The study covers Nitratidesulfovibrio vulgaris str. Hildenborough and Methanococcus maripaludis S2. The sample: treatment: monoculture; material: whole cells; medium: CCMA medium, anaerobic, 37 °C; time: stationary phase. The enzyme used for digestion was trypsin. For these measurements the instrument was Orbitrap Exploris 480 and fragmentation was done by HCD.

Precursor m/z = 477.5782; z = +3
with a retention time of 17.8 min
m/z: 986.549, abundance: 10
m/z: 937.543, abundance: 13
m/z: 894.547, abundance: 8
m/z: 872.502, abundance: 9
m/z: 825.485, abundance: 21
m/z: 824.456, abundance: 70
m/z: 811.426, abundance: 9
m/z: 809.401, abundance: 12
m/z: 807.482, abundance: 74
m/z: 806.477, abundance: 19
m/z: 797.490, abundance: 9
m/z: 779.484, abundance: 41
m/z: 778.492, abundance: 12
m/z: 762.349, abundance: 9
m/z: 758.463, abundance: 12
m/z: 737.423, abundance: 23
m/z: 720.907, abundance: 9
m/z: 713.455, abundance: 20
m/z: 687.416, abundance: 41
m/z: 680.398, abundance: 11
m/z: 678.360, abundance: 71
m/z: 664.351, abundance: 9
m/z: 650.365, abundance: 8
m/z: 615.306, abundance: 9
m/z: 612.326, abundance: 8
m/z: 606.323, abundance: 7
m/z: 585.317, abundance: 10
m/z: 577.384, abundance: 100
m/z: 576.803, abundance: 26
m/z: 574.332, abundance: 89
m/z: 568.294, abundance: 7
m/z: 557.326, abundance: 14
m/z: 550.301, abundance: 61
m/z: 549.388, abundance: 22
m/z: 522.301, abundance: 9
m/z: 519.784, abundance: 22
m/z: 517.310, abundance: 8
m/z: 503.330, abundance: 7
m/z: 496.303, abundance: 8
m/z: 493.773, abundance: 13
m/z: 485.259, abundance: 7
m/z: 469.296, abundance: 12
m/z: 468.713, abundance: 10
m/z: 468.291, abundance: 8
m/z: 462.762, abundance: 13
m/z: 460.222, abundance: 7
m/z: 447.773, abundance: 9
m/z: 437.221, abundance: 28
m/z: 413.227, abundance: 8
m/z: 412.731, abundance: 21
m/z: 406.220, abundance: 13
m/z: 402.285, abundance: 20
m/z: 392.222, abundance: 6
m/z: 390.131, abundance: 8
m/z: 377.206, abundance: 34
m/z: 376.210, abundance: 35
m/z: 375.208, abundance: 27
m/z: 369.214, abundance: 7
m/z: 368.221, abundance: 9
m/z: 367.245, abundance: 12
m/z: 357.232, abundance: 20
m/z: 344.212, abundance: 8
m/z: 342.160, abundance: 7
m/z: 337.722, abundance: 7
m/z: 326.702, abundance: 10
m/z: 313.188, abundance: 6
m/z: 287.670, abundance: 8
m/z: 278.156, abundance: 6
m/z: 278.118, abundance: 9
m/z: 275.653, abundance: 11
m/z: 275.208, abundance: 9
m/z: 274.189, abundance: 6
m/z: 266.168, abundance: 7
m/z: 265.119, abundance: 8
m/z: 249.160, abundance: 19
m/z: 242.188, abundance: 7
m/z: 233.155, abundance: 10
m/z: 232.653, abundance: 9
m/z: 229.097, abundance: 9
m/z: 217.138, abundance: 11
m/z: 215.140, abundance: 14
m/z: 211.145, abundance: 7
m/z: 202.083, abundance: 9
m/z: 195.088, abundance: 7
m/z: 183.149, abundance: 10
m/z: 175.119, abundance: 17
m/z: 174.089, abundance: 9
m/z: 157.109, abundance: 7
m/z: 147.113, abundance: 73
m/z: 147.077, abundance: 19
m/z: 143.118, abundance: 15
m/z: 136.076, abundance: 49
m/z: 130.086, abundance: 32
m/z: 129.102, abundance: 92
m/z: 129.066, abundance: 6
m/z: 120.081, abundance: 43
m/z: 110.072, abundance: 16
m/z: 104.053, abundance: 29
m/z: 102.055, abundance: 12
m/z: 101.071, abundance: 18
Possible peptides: {"NSEYISGEYLKK": "99%"}
Formula: C64H99N15O22
Monoisotopic mass: 1429.7089 Da
Intensity explained: 23%
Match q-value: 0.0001
Source protein: Helix-turn-helix type 11 domain-containing protein (ehaT, Q6LX85)
Residues: 73-84
Neutral mass: 1429.713 Da
Order taken from the database: N1-S2, E3-Y4, E8-L10
Peak identities: 102.055 (immonium E), 129.102 (y1-H2O), 130.086 (y1-NH3), 136.076 (immonium Y), 147.113 (y1), 174.089 (a2), 202.083 (b2), 275.208 (y2), 369.214 (y6^2), 412.731 (y7^2), 606.323 (y10-H2O^2), 680.398 (y5), 737.423 (y6), 824.456 (y7), 937.543 (y8)
Looks chimeric with: FGHKPLMINNAIGDKVR/4 at m/z 478.27, with 175.119 (y1), 274.189 (y2), 342.160 (b3), 402.285 (y3), 517.310 (y4), 574.332 (y5), 687.416 (y6), 811.426 (b7), 872.502 (y8), 986.549 (y9)